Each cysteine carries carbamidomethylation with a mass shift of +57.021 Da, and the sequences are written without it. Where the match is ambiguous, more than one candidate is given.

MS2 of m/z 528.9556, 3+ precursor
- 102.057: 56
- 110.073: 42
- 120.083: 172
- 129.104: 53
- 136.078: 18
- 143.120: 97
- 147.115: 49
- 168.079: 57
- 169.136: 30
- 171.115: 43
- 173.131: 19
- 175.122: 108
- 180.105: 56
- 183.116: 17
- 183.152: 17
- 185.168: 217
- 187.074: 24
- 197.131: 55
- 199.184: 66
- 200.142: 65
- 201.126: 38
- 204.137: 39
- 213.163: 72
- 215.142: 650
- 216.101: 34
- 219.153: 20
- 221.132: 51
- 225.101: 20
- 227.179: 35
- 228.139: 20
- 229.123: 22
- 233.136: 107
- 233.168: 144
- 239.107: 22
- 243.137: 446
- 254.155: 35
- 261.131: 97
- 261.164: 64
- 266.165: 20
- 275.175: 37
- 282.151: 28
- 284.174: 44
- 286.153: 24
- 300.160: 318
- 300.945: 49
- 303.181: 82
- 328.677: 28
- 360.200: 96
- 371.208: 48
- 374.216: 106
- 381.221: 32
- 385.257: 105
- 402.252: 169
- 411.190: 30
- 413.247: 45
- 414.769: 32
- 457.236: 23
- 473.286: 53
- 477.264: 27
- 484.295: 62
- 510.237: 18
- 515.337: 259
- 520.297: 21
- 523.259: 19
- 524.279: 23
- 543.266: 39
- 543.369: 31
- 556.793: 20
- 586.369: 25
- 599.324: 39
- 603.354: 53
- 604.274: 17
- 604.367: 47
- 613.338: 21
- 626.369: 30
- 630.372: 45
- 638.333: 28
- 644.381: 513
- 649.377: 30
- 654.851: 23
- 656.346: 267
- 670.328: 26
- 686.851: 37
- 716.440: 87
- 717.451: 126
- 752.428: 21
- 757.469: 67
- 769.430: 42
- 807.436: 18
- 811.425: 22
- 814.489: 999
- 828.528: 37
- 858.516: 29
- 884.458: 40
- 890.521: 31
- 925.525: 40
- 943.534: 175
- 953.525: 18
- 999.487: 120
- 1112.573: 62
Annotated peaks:
110.073 H immonium
129.104 y1-H2O
147.115 y1
185.168 a2
213.163 b2
266.165 y2-H2O
284.174 y2
328.677 y6²⁺
360.200 b3
371.208 y3
374.216 LM(+15.99)L internal
457.236 LIDD internal
473.286 b4
484.295 y4
556.793 y10²⁺
586.369 b5
599.324 y5
613.338 y11²⁺
638.333 y6-H2O
654.851 y12-CH4SO²⁺
656.346 y6
686.851 y12²⁺
752.428 b7-CH4SO
769.430 y7
884.458 y8
999.487 y9
1112.573 y10
Proposed peptide: VLM(+15.99)LIDDIGDLSHK (99%)
Modified residues: oxidation on M3
Chemical formula: C69H117N17O23S
Precursor error: +13.9 ppm
Backbone bonds with an ion: 12 of 13
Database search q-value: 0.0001
Source protein: LysR family transcriptional regulator (BTBSAS_20167, A0A1D2KZ27)
Residues: 71-84
Species: Brochothrix thermosphacta
Precursor neutral mass: 1583.845 Da

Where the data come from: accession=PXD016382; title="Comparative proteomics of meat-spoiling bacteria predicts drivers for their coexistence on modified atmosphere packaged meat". Conditions of this sample: material: bacterial cells; medium: meat simulation medium; time: exponential growth phase. Proteins were subjected to digestion with trypsin. Mass spectrometer: Q Exactive HF-X. Fragmentation method: HCD.